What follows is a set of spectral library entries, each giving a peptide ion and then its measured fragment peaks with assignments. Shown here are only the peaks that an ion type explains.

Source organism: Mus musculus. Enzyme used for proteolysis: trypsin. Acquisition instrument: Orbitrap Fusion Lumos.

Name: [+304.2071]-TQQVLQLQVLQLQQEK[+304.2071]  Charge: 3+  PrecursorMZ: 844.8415
101.071 [288] [imm. Q]
200.139 [43] [int. QV-28]
213.160 [47] [int. VL]
214.156 [45] [int. LQ-28]
228.134 [65] [int. QV]
242.152 [546] [int. LQ]
257.126 [50] [int. QQ]
305.215 [99] [intact tag]
341.220 [112] [int. QVL]
355.235 [44] [int. LQL]
370.211 [96] [int. QLQ]
406.265 [141] [b1]
451.323 [498] [y1]
469.280 [42] [int. QQVL]
534.323 [160] [b2]
562.355 [54] [y2-18]
580.366 [410] [y2]
662.381 [783] [b3]
691.398 [112] [y3-17]
708.423 [268] [y3]
733.459 [109] [a4]
761.450 [999] [b4]
819.458 [164] [y4-17]
836.489 [235] [y4]
874.533 [638] [b5]
949.560 [137] [y5]
1002.592 [496] [b6]
1060.607 [66] [y6-17]
1077.613 [68] [y6]
1115.678 [176] [b7]
1243.747 [117] [b8]
Estimated probability: 0.99

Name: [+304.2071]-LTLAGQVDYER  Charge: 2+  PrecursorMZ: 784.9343
101.071 [58] [imm. Q]
136.077 [196] [imm. Y]
175.120 [725] [y1]
186.088 [71] [int. GQ]
257.125 [57] [int. AGQ]
305.215 [304] [intact tag]
390.306 [186] [a1]
418.301 [240] [b1]
467.227 [999] [y3]
519.344 [222] [b2]
565.230 [76] [y4-17]
582.253 [119] [y4]
632.434 [180] [b3]
703.476 [190] [b4]
760.496 [100] [b5]
866.401 [151] [y7]
888.540 [96] [b6]
937.445 [175] [y8]
1050.522 [87] [y9]
1102.642 [74] [b8]
1151.575 [234] [y10]
Estimated probability: 0.99